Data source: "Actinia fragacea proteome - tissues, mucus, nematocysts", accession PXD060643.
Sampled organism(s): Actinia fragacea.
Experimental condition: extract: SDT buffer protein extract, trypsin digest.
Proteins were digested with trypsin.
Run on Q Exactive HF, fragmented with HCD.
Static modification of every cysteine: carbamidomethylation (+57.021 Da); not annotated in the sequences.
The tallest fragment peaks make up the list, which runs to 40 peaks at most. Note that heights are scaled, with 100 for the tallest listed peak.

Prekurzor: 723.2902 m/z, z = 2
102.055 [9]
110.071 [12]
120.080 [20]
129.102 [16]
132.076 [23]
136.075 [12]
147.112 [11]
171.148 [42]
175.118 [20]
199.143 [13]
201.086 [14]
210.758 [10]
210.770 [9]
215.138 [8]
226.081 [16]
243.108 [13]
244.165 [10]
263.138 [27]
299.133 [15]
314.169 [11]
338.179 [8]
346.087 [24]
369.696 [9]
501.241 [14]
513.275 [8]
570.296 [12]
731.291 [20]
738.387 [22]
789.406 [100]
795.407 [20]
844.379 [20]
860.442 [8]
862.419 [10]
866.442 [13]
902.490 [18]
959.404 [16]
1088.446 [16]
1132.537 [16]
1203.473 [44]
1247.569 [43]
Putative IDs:
1. NQDEDLDDYYR 99%
Mods: none | Explained intensity: 28% | Bonds covered: 8 of 10 | Protein: Uncharacterized protein LOC116305140 isoform X1 (LOC116305140, A0A6P8IYC6) | Neutral mass: 1444.566 Da
Ion assignments:
175.118  y1
338.179  y2
501.241  y3
731.291  y5
844.379  y6
959.404  y7
1088.446  y8
1203.473  y9
243.108  b2
226.081  b2-NH3
102.055  imm E
136.075  imm Y